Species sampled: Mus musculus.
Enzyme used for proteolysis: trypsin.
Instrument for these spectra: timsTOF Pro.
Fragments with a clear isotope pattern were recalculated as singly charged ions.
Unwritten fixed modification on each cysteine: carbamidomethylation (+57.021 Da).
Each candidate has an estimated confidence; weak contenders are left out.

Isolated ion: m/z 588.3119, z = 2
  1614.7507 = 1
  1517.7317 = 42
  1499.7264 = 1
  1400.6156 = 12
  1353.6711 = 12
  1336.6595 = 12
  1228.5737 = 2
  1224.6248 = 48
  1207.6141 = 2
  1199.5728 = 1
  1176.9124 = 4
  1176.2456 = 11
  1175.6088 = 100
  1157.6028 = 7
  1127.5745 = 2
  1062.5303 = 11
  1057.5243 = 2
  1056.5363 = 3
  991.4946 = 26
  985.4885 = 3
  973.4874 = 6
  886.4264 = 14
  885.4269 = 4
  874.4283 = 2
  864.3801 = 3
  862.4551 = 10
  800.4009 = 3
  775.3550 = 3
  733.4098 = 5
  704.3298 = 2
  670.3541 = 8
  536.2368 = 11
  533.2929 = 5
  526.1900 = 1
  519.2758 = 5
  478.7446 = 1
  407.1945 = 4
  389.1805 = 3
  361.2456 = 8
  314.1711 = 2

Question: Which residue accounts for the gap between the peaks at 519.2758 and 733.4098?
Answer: gap=214.1340; residue=lysine (K) with hydroxyisobutyrylation; residue mass=214.1317

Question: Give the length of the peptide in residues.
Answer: Residue count: 10.

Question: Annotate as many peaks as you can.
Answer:
b3: 314.1711
y5: 519.2758
y6: 733.4098
y7: 862.4551
y8-H2O: 973.4874
y8: 991.4946
y9: 1062.5303
parent: 1175.6088

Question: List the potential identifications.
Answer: LAEEK[+86.0368]TEAAK (0.85); alternatively anything else (0.15)